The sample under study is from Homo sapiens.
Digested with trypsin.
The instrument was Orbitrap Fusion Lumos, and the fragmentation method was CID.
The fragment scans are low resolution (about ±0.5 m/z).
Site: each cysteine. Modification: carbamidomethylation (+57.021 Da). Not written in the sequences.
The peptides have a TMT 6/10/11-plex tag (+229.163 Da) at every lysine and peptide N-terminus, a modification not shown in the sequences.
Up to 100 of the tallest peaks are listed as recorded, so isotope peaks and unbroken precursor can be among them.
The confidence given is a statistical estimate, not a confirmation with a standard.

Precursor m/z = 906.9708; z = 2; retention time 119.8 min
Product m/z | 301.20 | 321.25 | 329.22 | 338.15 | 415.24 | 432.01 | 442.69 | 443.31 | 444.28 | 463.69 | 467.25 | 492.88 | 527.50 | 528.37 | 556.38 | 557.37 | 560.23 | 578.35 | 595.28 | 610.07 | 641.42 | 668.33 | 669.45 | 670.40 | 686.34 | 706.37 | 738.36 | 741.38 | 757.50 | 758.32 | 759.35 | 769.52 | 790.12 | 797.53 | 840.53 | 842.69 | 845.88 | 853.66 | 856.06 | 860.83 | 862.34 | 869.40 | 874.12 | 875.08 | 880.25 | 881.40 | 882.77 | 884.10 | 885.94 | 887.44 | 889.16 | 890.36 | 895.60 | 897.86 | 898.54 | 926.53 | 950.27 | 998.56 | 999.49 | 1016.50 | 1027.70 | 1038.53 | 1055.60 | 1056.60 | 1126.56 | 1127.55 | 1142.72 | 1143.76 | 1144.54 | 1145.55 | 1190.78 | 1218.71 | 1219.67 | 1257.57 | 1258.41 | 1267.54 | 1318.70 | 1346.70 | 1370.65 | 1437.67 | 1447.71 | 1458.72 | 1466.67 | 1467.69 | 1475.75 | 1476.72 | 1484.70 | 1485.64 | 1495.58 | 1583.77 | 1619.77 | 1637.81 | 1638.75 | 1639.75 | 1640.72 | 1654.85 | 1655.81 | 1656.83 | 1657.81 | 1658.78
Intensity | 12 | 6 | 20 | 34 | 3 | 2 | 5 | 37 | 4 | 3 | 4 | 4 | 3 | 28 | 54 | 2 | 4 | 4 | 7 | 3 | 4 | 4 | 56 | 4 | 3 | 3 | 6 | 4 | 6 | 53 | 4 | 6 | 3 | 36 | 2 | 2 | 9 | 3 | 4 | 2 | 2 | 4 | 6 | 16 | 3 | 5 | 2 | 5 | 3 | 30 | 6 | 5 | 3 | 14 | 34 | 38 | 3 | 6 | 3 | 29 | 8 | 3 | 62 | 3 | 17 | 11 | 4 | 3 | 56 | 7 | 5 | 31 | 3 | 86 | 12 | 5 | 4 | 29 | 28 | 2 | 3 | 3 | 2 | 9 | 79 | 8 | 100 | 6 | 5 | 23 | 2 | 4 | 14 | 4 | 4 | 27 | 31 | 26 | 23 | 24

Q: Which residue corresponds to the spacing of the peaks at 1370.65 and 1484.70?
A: Subtraction gives 114.05, which matches the residue mass of asparagine (N) (114.04).

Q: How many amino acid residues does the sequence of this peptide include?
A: Peptide length = 12 residues.

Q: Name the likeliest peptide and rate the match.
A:
1. VNIIQEEYQEYR, 99%

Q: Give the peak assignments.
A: 301.20 a(1) | 321.25 y(2)-17 | 329.22 b(1) | 338.15 y(2) | 415.24 a(2) | 443.31 b(2) | 467.25 y(3) | 528.37 a(3) | 556.38 b(3) | 557.37 b(3) M+1 | 578.35 y(4)-17 | 595.28 y(4) | 641.42 a(4) | 669.45 b(4) | 670.40 b(4) M+1 | 741.38 y(5)-17 | 758.32 y(5) | 759.35 y(5) M+1 | 769.52 a(5) | 797.53 b(5) | 869.40 y(6)-18 | 887.44 y(6) | 897.86 parent-18(2+) | 926.53 b(6) | 1016.50 y(7) | 1038.53 b(7)-17 | 1055.60 b(7) | 1056.60 b(7) M+1 | 1126.56 y(8)-18 | 1127.55 y(8)-18 M+1 | 1144.54 y(8) | 1145.55 y(8) M+1 | 1218.71 b(8) | 1219.67 b(8) M+1 | 1257.57 y(9) | 1258.41 y(9) M+1 | 1318.70 a(9) | 1346.70 b(9) | 1370.65 y(10) | 1458.72 b(10)-17 | 1466.67 y(11)-18 | 1467.69 y(11)-17 | 1475.75 b(10) | 1476.72 b(10) M+1 | 1484.70 y(11) | 1485.64 y(11) M+1 | 1638.75 b(11) | 1639.75 b(11) M+1

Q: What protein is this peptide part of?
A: DIS3-like exonuclease 1 (DIS3L, Q8TF46), residues 1015 to 1026.

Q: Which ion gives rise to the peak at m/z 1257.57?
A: m/z 1257.57 is y(9): the last 9 residues (IQEEYQEYR), charge 1+.